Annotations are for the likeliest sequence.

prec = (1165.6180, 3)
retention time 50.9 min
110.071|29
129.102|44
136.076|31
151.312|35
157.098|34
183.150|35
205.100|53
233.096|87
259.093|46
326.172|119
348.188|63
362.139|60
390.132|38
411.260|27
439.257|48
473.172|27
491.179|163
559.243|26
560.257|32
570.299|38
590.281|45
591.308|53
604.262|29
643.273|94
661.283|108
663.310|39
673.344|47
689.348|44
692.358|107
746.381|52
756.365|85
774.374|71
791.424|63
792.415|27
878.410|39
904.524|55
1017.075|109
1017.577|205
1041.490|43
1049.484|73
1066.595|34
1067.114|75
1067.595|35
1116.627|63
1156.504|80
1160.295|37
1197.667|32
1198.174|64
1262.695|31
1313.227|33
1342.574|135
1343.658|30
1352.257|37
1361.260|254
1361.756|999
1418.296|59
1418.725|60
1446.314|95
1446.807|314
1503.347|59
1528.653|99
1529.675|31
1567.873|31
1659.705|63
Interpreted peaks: 348.188 -> y4, 591.308 -> y7, 692.358 -> y8, 791.424 -> y9, 904.524 -> y10, 1017.577 -> y11, 1017.075 -> y20^2+, 1066.595 -> y21^2+, 1197.667 -> y23^2+, 1361.260 -> y26^2+, 1446.314 -> y28^2+, 233.096 -> b2, 362.139 -> b3, 491.179 -> b4, 604.262 -> b5, 661.283 -> b6, 774.374 -> b7, 129.102 -> y1-H2O, 1352.257 -> y26-H2O^2+, 473.172 -> b4-H2O, 643.273 -> b6-H2O, 756.365 -> b7-H2O, 205.100 -> a2, 390.132 -> MEE internal, 411.260 -> VPLT internal, 590.281 -> PTEYV internal, 689.348 -> PTEYVV internal, 136.076 -> imm Y, 1198.174 -> y23^2+ isotope, 1446.807 -> y28^2+ isotope
Peptide call: TMEEIGLPTEYVVPLTRYTNGLILVTGSVGSGK
Estimated confidence: strong, 90%
Calculated mass: 3493.8378 Da | Intensity explained: 48% | Bonds covered: 15 of 32 | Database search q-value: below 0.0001 | Observed mass: 3493.832 Da

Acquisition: The sample was prepared from Akkermansia muciniphila ATCC BAA-835. Sample conditions: strain: MucT (ATCC BAA-835); material: cells; medium: basal medium; treatment: vehicle control; time: 21 h. The enzyme used for digestion was trypsin. Tandem mass spectra were obtained on Orbitrap Exploris 480 by means of HCD fragmentation.